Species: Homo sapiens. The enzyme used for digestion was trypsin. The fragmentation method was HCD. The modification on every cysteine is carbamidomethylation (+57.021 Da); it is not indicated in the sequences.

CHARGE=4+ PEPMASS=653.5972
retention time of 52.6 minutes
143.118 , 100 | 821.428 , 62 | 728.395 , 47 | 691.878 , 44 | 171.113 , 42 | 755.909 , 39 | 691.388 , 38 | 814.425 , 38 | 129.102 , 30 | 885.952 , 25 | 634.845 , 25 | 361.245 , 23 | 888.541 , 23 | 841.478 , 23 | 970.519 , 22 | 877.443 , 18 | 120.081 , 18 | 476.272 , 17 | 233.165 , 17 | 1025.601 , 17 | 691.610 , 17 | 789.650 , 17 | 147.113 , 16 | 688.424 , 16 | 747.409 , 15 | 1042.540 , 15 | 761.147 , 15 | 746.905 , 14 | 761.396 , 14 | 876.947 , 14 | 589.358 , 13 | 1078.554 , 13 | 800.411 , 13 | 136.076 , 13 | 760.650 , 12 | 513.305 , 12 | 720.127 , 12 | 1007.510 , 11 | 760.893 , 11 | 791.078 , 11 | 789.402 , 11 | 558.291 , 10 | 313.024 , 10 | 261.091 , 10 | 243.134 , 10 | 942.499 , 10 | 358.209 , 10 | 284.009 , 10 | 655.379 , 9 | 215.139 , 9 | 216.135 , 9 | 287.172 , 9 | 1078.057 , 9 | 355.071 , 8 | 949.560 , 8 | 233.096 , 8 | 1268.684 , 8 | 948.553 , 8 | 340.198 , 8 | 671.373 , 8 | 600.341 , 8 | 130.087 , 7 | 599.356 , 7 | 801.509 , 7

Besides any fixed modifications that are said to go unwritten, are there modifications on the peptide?
None to report.

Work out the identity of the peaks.
147.113 y1, 361.245 y3, 476.272 y4, 589.358 y5, 688.424 y6, 801.509 y7, 888.541 y8, 1025.601 y9, 513.305 y9(2+), 1268.684 y11, 634.845 y11(2+), 691.388 y12(2+), 755.909 y13(2+), 821.428 y14(2+), 885.952 y15(2+), 942.499 y16(2+), 1042.540 y18(2+), 1078.057 y19(2+), 814.425 y22(3+), 171.113 b2, 599.356 b7, 728.395 b8, 841.478 b9, 970.519 b10, 129.102 y1-18, 130.087 y1-17, 746.905 y13-18(2+), 876.947 y15-18(2+), 877.443 y15-17(2+), 143.118 a2, 215.139 int TL, 216.135 int SK, 233.096 int EM-28, 243.134 int EL, 261.091 int EM, 287.172 int ASK, 358.209 int ASKA, 747.409 y13-18(2+) 13C, 1078.554 y19(2+) 13C

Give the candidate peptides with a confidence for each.
GLASKAAELEMELNEHSLVIDTLK
Est. probability: 99%
Other candidates: -